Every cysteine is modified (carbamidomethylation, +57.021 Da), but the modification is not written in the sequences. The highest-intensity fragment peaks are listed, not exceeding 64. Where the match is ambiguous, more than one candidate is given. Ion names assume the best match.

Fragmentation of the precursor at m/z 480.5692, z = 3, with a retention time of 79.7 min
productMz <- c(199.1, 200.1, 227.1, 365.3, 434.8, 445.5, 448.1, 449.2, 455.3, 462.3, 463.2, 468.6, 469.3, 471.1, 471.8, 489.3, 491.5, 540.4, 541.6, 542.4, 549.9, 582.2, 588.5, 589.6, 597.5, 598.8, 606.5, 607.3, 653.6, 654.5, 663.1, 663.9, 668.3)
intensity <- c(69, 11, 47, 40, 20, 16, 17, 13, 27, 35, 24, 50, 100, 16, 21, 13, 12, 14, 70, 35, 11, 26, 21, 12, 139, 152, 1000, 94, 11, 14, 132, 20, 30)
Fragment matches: y(9)++ 541.6, y(10)++ +D 598.8, y(11)++ +E 663.1, b(2)-NH3 227.1, b(4)-NH3 455.3
Shortlist:
- NEDIDEAITHFK[Label:13C(6)15N(2)] [high]
Calculated monoisotopic mass: 1438.6820 Da
Precursor error: +2.6 ppm
Intensity explained: 19%
Bonds covered: 3 of 11
Organism: Staphylococcus aureus
Residues whose order the peaks leave open: I4-K12

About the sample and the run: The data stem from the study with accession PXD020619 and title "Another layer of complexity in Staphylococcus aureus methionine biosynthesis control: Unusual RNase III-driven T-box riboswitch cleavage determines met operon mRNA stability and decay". Taxonomy: Staphylococcus aureus subsp. aureus str. Newman. Proteolysis was carried out with trypsin. The spectra were recorded with CID fragmentation. MS2 resolution: low (0.5 m/z tolerance).